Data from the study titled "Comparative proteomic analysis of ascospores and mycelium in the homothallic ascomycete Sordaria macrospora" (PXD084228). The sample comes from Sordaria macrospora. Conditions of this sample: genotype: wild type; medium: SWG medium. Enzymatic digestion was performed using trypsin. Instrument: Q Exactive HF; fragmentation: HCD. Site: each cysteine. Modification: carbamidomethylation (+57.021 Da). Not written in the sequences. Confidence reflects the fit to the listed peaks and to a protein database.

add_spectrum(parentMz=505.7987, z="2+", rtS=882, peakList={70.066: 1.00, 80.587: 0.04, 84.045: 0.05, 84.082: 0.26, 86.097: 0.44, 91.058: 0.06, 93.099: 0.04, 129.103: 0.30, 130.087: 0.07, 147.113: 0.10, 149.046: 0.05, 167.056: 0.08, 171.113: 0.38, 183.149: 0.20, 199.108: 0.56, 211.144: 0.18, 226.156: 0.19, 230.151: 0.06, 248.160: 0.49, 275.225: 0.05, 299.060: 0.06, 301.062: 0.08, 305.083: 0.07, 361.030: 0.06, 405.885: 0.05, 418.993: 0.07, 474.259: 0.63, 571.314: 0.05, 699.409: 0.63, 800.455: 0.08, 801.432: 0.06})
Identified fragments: y1 +K (147.113) | y2 +T (248.160) | y4 +PE (474.259) | y6 +PK (699.409) | y7 +T (800.455) | b2 +LP (211.144) | y1-H2O (129.103) | y1-NH3 (130.087) | y2-H2O (230.151) | a2 (183.149) | int(PT-CO) (171.113) | int(PT) (199.108) | int(PK) (226.156) | imm(P) (70.066) | imm(E-H2O) (84.045) | imm(K-NH3) (84.082) | imm(L/I) (86.097)
Possible identities:
* LPTPKPETK (99%)
Modifications: none | Formula: C46H79N11O14 | Calculated monoisotopic mass: 1009.5808 Da | Precursor mass error: +2.0 ppm | Matched intensity: 87% | Backbone bonds with an ion: 5 of 8 | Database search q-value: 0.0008 | Protein match: NADH:ubiquinone oxidoreductase 30kDa subunit domain-containing protein (SMACR_00656, A0A8S8ZT10) | Measured neutral mass: 1009.583 Da